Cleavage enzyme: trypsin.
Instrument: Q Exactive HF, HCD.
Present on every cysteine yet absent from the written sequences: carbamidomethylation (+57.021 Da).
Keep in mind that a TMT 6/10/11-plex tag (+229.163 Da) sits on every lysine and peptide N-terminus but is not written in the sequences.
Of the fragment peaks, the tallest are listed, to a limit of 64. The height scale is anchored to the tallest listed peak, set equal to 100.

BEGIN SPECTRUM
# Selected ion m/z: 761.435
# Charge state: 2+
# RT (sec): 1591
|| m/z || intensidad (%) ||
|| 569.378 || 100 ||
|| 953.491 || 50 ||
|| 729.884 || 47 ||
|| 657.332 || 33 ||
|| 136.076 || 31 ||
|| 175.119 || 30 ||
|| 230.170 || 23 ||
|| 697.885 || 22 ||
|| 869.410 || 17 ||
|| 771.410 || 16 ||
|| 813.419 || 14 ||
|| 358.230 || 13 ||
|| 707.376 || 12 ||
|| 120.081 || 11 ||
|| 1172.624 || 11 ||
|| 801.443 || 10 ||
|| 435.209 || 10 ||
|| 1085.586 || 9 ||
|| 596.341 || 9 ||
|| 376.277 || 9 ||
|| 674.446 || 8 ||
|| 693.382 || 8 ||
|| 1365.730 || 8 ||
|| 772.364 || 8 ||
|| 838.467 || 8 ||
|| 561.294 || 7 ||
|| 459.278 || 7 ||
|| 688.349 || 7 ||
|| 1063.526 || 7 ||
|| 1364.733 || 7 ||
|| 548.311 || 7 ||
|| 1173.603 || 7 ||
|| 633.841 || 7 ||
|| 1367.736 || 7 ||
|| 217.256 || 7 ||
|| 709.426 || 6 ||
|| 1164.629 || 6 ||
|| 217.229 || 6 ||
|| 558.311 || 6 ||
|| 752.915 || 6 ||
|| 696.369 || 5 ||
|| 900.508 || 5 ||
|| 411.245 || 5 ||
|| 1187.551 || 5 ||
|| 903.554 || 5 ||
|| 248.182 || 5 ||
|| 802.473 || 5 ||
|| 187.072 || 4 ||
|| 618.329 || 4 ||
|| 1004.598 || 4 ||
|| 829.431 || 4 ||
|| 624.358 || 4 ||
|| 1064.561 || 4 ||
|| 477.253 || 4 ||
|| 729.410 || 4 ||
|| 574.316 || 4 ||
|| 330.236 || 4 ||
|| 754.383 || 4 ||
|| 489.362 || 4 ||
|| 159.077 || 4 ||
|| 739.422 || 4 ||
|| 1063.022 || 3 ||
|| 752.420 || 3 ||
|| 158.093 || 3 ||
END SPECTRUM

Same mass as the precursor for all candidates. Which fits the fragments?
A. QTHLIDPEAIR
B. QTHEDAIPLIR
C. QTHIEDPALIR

Best fit: C

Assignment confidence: 0.99
Assignments: {"y1": 175.119, "y5": 569.378, "y10": 1164.629, "b1": 358.230, "b2": 459.278, "b3": 596.341, "b4": 709.426, "b5": 838.467, "b6": 953.491, "b6(2+)": 477.253, "b8(2+)": 561.294, "y1-17": 158.093, "y10-17(2+)": 574.316, "a1": 330.236, "p-17(2+)": 752.915, "intact tag": 230.170}